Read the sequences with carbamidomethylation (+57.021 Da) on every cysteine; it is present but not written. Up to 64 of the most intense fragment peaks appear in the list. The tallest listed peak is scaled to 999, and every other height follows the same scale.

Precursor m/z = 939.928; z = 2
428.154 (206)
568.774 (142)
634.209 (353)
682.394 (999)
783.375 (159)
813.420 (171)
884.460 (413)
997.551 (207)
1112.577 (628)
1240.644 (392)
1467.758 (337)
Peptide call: S(+79.97)M(+15.99)PNLQDIAMPELAPR 99%
Calculated mass: 1877.8417 Da; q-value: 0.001; Species: Homo sapiens; Measured neutral mass: 1877.841 Da; Cleavage: one end was not made by the enzyme
Ions assigned:
682.39: y6
813.42: y7
884.46: y8
997.55: y9
1112.58: y10
1240.64: y11
1467.76: y13
428.15: b4-H3PO4

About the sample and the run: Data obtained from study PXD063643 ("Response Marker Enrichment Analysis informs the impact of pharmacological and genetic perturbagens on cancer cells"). The sample was obtained from Homo sapiens. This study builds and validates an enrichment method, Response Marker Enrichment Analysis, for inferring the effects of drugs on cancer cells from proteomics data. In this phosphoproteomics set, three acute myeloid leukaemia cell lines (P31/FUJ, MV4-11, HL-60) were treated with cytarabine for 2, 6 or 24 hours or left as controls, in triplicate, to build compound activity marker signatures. Recorded for this sample: strain: MV4-11; material: acute myeloid leukaemia cell line cells; health: acute myeloid leukaemia; treatment: cytarabine; dose: 2 µM; time: 6 h; extract: phosphopeptide enrichment (TiO2). Digested with trypsin. Instrument = Q Exactive.